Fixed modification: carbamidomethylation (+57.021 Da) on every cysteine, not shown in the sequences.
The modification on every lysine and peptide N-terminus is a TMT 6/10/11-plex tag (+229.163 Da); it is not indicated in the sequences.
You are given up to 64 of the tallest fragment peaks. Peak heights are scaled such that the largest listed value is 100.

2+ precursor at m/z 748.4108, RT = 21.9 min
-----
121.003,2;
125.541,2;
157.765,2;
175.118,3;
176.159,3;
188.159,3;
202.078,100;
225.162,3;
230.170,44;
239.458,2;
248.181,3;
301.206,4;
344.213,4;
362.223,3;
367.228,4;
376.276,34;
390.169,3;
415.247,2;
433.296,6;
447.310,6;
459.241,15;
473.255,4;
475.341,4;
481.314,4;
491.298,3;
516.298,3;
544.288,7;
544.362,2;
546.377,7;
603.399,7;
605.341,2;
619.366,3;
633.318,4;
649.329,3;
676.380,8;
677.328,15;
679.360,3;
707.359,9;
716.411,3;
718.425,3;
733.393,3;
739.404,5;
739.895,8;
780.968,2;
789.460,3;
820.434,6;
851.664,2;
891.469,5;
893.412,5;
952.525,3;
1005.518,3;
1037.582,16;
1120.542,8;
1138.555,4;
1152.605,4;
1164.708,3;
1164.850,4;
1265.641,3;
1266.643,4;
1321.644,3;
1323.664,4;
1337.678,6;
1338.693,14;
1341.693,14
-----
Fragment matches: [(230.170, "intact tag"), (301.206, "b1"), (376.276, "y1"), (415.247, "b2"), (491.298, "y2"), (516.298, "a3"), (544.288, "b3"), (605.341, "y3"), (676.380, "y4"), (679.360, "a4"), (707.359, "b4"), (739.404, "precursor-H2O 2+"), (739.895, "precursor-NH3 2+"), (789.460, "y5"), (820.434, "b5"), (891.469, "b6"), (952.525, "y6"), (1005.518, "b7"), (1120.542, "b8")]
Ranked matches:
#1 ANEYIANDK (99%)
Modifications: only the fixed ones
Monoisotopic mass: 1494.8084 Da
Backbone bonds with an ion: 8 of 8
Protein: Cell division protein FtsA (ftsA, A0A411DSB3)
Measured neutral mass: 1494.807 Da
Specificity: one end was not made by the enzyme

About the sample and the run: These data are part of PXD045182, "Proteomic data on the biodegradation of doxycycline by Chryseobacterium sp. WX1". The sample was taken from Chryseobacterium sp. P567. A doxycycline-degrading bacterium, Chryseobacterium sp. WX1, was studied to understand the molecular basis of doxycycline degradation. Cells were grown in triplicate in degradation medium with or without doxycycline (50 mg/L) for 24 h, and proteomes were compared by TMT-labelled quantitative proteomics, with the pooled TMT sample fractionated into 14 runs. Sample conditions: strain: WX1; material: cells; time: 24 h; medium: doxycycline degradation medium. The proteins were cleaved with trypsin. Instrument: Orbitrap Exploris 480, HCD.